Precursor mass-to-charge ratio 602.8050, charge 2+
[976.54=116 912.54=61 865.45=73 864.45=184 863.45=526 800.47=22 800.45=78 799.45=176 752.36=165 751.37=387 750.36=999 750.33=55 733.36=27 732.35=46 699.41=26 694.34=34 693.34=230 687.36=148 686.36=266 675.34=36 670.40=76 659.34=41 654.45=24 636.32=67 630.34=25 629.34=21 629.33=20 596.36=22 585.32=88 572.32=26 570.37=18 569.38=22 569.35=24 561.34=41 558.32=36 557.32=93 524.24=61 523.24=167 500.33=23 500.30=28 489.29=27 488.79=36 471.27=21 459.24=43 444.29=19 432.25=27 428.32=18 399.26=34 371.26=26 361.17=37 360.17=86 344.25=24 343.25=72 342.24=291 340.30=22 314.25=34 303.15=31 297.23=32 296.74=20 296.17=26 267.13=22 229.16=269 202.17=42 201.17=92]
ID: DIIIGGLYGHM[+15.9949]
Posterior probability: 0.98
Modified residues: oxidation on M11
Error: -0.3 ppm
Backbone bonds with an ion: 8 of 10
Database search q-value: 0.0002
Measured neutral mass: 1203.595 Da
Termini: one end was not made by the enzyme
Order not shown by the fragments: D1-I2, H10-M11
Fragment annotation:
[976.54=116 [y9] 912.54=61 [?] 865.45=73 [?] 864.45=184 [y8 isotope] 863.45=526 [y8] 800.47=22 [?] 800.45=78 [?] 799.45=176 [?] 752.36=165 [?] 751.37=387 [y7 isotope] 750.36=999 [y7] 750.33=55 [?] 733.36=27 [y7-H2O isotope] 732.35=46 [y7-H2O] 699.41=26 [?] 694.34=34 [y6 isotope] 693.34=230 [y6] 687.36=148 [?] 686.36=266 [?] 675.34=36 [y6-H2O] 670.40=76 [?] 659.34=41 [?] 654.45=24 [a7] 636.32=67 [y5] 630.34=25 [?] 629.34=21 [?] 629.33=20 [?] 596.36=22 [?] 585.32=88 [?] 572.32=26 [?] 570.37=18 [?] 569.38=22 [?] 569.35=24 [b6] 561.34=41 [?] 558.32=36 [?] 557.32=93 [?] 524.24=61 [y4 isotope] 523.24=167 [y4] 500.33=23 [?] 500.30=28 [?] 489.29=27 [?] 488.79=36 [y9²⁺] 471.27=21 [?] 459.24=43 [?] 444.29=19 [?] 432.25=27 [y8²⁺] 428.32=18 [?] 399.26=34 [?] 371.26=26 [?] 361.17=37 [?] 360.17=86 [y3] 344.25=24 [?] 343.25=72 [?] 342.24=291 [b3] 340.30=22 [?] 314.25=34 [a3] 303.15=31 [y2] 297.23=32 [?] 296.74=20 [?] 296.17=26 [?] 267.13=22 [?] 229.16=269 [b2] 202.17=42 [?] 201.17=92 [a2]]

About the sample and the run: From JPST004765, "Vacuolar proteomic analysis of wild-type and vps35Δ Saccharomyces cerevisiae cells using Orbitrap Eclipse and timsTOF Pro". Organism(s): Saccharomyces cerevisiae. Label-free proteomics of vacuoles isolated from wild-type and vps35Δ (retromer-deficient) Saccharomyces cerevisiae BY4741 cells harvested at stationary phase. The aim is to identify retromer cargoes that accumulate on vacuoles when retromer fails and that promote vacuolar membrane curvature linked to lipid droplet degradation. Sample details: strain: BY4741; material: isolated vacuoles; genotype: wild type; time: stationary phase. The protease here was trypsin. The fragment scans are low resolution (about ±0.5 m/z).